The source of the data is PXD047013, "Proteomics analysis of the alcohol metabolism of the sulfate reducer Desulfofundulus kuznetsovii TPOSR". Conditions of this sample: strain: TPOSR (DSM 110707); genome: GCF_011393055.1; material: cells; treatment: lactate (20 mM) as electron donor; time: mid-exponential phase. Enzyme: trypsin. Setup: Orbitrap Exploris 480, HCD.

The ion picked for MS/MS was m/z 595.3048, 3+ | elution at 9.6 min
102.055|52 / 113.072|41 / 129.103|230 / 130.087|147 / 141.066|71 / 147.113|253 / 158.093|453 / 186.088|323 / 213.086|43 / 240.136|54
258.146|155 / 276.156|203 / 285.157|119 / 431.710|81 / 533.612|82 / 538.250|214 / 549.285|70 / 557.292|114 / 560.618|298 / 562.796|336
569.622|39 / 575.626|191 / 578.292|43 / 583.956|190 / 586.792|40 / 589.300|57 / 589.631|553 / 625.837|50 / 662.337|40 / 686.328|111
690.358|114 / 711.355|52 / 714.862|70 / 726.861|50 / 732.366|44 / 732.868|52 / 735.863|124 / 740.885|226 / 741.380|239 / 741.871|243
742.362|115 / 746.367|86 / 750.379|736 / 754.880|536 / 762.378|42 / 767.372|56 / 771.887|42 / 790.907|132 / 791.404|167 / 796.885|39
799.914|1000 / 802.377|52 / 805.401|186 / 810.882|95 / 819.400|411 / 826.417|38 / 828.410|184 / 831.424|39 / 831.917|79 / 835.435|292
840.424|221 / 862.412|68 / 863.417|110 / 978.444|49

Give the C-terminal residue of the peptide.
Residue: lysine (K).

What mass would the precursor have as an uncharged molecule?
A neutral mass of 1782.893 Da follows from (m/z − 1.00728) × 3.

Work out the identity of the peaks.
147.113 → y1
276.156 → y2
714.862 → y11^2
750.379 → y12^2
799.914 → y13^2
533.612 → y13^3
835.435 → y14^2
557.292 → y14^3
186.088 → b2
285.157 → b3
625.837 → b11^2
690.358 → b12^2
754.880 → b13^2
819.400 → b14^2
129.103 → y1-H2O
130.087 → y1-NH3
258.146 → y2-H2O
741.380 → y12-H2O^2
741.871 → y12-NH3^2
790.907 → y13-H2O^2
791.404 → y13-NH3^2
746.367 → b13-NH3^2
810.882 → b14-NH3^2
158.093 → a2
589.300 → p-H2O^3
589.631 → p-NH3^3
102.055 → imm(E)

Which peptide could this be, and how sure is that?
NAVAQVRPREEEEEK, high, 99%